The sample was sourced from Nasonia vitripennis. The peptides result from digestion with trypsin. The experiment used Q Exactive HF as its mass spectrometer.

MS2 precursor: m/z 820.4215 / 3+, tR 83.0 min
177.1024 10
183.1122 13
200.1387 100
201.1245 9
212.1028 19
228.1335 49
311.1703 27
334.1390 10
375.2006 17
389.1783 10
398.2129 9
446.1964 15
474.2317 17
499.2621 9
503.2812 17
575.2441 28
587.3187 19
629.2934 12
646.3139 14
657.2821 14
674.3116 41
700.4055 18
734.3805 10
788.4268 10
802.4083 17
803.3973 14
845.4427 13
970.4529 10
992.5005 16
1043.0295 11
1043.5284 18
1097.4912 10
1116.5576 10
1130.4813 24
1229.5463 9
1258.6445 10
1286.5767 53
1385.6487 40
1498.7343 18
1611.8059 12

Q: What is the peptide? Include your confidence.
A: NIFPNVYLIVGVC(+57.02)NDELTHNK
P(correct): 99%

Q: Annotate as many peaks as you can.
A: 200.1387 a2, 212.1028 internal PN, 228.1335 b2, 311.1703 internal PNV, 375.2006 b3, 398.2129 y3, 474.2317 internal PNVY, 499.2621 y4, 587.3187 internal PNVYL, 700.4055 internal PNVYLI, 970.4529 y8, 1043.0295 y18²⁺, 1043.5284 y18²⁺ iso1, 1116.5576 y19²⁺, 1130.4813 y9, 1229.5463 y10, 1286.5767 y11, 1385.6487 y12, 1498.7343 y13, 1611.8059 y14

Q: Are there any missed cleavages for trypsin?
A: No, none.